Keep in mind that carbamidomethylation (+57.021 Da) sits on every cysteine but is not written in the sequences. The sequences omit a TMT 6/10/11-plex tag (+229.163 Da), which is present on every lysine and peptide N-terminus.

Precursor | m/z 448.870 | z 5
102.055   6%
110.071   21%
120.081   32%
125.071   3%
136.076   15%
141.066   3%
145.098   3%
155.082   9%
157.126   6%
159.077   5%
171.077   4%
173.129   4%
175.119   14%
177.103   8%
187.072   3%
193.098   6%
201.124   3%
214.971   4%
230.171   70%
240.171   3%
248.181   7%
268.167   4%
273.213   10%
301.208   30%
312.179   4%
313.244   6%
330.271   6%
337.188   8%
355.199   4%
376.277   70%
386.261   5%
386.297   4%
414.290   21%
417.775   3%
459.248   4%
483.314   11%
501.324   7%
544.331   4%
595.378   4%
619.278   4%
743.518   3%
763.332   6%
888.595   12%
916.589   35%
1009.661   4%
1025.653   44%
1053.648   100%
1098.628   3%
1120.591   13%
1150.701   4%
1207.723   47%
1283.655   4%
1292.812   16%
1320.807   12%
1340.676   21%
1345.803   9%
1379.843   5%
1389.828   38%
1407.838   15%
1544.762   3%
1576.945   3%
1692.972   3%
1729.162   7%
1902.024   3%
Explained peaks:
102.06 E immonium
110.07 H immonium
155.08 internal PG
173.13 internal LS-CO
201.12 internal LS
230.17 intact tag
268.17 internal PGL
355.20 internal PGLS
376.28 y1
888.60 a4
916.59 b4
1025.65 a5
1053.65 b5
1150.70 b6
1207.72 b7
1292.81 a8
1320.81 b8
1379.84 a9
1389.83 b9-H2O
1407.84 b9
1692.97 b12
Matches:
1) IKSEHPGLSIGDTAK (prob. 99%)
Mods: only the fixed ones | Monoisotopic mass: 2239.3145 Da | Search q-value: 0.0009 | Source protein: High mobility group protein B2 (HMGB2, P26583) | Protein's organism: Homo sapiens | Observed mass: 2239.314 Da | Order not fixed by the main ion series: I1-E4, I10-D12, T13-A14

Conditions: Species of origin: Homo sapiens. Conditions of this sample: strain: iPSC line with NKX2-1 GFP and SFTPC tdTomato reporters; material: iPSC-derived alveolar epithelial type 2 cells; genotype: doxycycline-inducible KRAS G12D in AAVS1; extract: whole proteome; tmt mix: doxycycline vs vehicle. Proteins were digested with trypsin. What were the spectra measured on? Q Exactive HF-X. Processing: isotope clusters collapsed and converted to charge 1; other peaks left as measured.